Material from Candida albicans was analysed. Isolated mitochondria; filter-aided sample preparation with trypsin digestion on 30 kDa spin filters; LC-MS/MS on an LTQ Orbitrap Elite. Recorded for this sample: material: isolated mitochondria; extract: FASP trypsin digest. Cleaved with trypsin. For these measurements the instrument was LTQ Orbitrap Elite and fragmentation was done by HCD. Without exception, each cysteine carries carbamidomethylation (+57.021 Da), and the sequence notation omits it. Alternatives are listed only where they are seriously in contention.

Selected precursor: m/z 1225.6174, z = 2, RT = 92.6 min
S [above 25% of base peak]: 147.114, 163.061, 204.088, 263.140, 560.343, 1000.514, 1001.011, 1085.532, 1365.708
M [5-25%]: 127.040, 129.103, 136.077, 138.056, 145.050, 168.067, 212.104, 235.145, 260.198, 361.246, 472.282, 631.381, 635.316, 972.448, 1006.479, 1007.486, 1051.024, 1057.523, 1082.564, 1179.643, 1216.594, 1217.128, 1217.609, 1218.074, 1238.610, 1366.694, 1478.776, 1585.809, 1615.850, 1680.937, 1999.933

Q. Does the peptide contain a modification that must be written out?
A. No modifications to list.

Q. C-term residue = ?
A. Lysine [K].

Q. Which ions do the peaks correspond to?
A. {"147.11": "y1 +K", "260.20": "y2 +L", "361.25": "y3 +T", "560.34": "y5 +AQ", "631.38": "y6 +A", "1179.64": "y11", "1365.71": "y13 +GE", "1615.85": "y15 +HL", "1000.51": "y19++", "263.14": "b2 +VY", "972.45": "b9", "1085.53": "b10 +L", "129.10": "y1-H2O", "472.28": "y4-NH3", "235.15": "a2", "635.32": "int PGTEHL", "136.08": "immonium Y", "1001.01": "y19++ iso1"}

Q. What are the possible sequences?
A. VYSTPGTEHLGEYSANIAAQTLK, probability 0.99

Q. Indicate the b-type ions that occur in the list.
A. b2, b9 and b10.

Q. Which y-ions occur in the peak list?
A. y1, y2, y3, y5, y6, y11, y13, y15 and y19.

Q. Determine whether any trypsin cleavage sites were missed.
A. None were missed.

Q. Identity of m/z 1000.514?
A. At m/z 1000.514 the ion is y19++, which denotes the last 19 residues (PGTEHLGEYSANIAAQTLK), charge 2+.